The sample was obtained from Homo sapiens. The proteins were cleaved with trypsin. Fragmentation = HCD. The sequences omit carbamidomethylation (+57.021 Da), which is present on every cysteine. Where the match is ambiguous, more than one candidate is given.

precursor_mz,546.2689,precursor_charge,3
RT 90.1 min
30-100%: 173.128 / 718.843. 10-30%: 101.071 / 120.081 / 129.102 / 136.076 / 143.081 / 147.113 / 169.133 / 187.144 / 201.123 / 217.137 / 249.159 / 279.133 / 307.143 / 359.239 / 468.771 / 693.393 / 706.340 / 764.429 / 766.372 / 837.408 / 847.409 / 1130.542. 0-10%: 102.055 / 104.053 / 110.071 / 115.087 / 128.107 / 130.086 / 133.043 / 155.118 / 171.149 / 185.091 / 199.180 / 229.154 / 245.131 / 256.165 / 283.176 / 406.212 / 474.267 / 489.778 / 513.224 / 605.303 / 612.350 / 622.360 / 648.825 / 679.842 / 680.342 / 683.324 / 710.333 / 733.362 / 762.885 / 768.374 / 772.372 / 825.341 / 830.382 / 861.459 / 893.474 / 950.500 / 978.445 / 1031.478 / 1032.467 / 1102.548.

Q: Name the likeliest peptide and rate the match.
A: TVAARALECMQVCK 0.99

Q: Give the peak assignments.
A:
ion	m/z
y1	147.11
y2	307.14
y3	406.21
y6	825.34
y11++	683.32
y12++	718.84
y13++	768.37
b2	201.12
y1-H2O	129.10
y1-NH3	130.09
y12-NH3++	710.33
a2	173.13
immonium Q	101.07
immonium E	102.06
immonium M	104.05
immonium C(cam)	133.04

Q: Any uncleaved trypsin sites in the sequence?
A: Yes: after R5 (1 in all).